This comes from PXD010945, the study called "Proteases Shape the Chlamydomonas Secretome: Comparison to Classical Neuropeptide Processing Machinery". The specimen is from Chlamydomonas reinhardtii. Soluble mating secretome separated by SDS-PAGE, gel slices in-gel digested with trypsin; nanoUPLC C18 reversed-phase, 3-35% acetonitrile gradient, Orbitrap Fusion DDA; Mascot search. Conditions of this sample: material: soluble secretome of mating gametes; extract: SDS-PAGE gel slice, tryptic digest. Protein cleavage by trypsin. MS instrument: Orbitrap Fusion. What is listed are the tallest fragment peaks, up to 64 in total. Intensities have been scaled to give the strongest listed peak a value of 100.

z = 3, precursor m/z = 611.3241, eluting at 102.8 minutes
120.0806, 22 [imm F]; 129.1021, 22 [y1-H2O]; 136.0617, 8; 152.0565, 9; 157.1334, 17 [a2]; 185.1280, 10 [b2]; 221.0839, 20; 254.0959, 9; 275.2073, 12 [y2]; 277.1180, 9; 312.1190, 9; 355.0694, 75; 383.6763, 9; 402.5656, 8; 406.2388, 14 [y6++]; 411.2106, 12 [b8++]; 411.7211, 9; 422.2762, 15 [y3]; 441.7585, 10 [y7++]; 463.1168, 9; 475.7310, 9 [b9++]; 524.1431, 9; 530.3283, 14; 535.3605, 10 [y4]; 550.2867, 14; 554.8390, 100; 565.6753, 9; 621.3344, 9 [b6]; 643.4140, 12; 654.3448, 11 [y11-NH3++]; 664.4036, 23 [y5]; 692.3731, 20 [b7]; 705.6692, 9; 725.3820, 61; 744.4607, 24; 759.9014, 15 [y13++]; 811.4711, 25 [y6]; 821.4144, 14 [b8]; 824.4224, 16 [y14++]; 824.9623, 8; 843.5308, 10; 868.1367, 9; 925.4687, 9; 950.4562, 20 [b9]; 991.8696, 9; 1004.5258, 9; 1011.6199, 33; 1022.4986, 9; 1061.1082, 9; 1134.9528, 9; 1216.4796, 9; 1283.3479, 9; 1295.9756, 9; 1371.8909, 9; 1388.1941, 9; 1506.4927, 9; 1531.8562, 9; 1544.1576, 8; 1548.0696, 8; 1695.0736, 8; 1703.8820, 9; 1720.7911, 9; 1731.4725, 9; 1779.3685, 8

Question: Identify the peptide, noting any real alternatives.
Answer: AIEHGLAEEAFEIFKK (99%)

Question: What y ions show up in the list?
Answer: y2, y3, y4, y5, y6, y7, y13 and y14.

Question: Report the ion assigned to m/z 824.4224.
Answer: The signal at m/z 824.4224 is annotated y14++: the last 14 residues (EHGLAEEAFEIFKK), charge 2+.

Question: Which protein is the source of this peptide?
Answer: Clathrin heavy chain (CHLRE_02g101400v5, A0A2K3E2B8), residues 1070 to 1085.

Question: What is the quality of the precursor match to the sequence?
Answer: Taking 611.3245 as the calculated m/z, the error equals -0.6 ppm.